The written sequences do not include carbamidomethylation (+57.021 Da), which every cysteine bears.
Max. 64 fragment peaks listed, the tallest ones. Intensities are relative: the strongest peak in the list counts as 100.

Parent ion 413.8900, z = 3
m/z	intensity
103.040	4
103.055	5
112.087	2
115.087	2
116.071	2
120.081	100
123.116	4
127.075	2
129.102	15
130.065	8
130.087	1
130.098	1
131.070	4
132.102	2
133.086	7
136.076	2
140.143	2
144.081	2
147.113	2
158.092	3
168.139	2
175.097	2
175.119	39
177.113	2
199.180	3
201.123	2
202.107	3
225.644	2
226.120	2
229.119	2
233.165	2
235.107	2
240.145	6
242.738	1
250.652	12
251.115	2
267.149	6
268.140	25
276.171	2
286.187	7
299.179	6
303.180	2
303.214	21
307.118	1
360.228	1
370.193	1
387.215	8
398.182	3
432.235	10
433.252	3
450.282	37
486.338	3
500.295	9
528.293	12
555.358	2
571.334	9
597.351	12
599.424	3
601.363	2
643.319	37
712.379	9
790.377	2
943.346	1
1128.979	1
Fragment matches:
y1 +R	175.119
y2 +K	303.214
y3 +F	450.282
y3^2+	225.644
y4 +F	597.351
y4^2+	299.179
y5 +D	712.379
b2 +[-17.0265]-QR	268.140
b4 +FI	528.293
b5 +D	643.319
y1-NH3	158.092
y2-NH3	286.187
y3-NH3	433.252
b2-NH3	251.115
b3-NH3	398.182
a2	240.145
a3	387.215
a4	500.295
ID-CO internal	201.123
ID internal	229.119
FK internal	276.171
immonium R-NH3	112.087
immonium F	120.081
Putative peptide: [-17.0265]-QRFIDFFKR (highly likely)
Modified residues: cyclisation to pyroglutamate on the N-terminus
Share of listed intensity explained: 71%
From protein: Alanine--tRNA ligase, cytoplasmic (AARS1, P49588)
Residues: 12-20
Organism: Homo sapiens
Observed mass: 1238.648 Da

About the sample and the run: The biological source of the sample is Homo sapiens. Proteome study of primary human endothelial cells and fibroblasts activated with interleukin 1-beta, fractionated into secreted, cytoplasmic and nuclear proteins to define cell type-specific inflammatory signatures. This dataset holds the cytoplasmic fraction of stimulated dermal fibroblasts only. The protease used was trypsin. Which fragmentation method? HCD.